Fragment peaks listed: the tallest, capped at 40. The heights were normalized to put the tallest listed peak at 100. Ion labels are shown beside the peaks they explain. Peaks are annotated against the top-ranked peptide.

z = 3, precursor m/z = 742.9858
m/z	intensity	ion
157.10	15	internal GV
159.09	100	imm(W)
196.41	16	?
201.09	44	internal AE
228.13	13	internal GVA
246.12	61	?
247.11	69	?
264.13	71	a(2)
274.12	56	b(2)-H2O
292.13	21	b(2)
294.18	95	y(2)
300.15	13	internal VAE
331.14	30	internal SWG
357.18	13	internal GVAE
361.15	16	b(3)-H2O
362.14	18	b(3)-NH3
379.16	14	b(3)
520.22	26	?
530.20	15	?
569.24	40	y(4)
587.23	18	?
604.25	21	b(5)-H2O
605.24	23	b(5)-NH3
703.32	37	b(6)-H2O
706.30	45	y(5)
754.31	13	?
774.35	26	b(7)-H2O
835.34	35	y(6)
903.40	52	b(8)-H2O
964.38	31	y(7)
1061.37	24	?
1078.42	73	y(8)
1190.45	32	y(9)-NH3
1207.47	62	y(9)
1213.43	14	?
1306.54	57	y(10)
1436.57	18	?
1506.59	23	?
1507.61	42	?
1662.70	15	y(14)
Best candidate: QYSWGVAEVENEEHC[Carbamidomethyl]DFK
Match confidence: high
Elemental formula: C97H135N25O34S
Protein match: Septin-type G domain-containing protein (SMACR_02641, A0A8S9A615)
Residues: 251-268
Taxon: Sordaria macrospora
Precursor neutral mass: 2225.936 Da

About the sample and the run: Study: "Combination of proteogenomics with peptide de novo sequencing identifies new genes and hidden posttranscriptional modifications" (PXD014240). The specimen is from Sordaria macrospora. Conditions of this sample: strain: R19027 (wild type); genotype: wild type; genome: PRJNA391581; material: mycelium; time: 7 days; medium: BMM liquid medium; method: trypsin digestion, pH 8. Enzymatic digestion was performed using trypsin.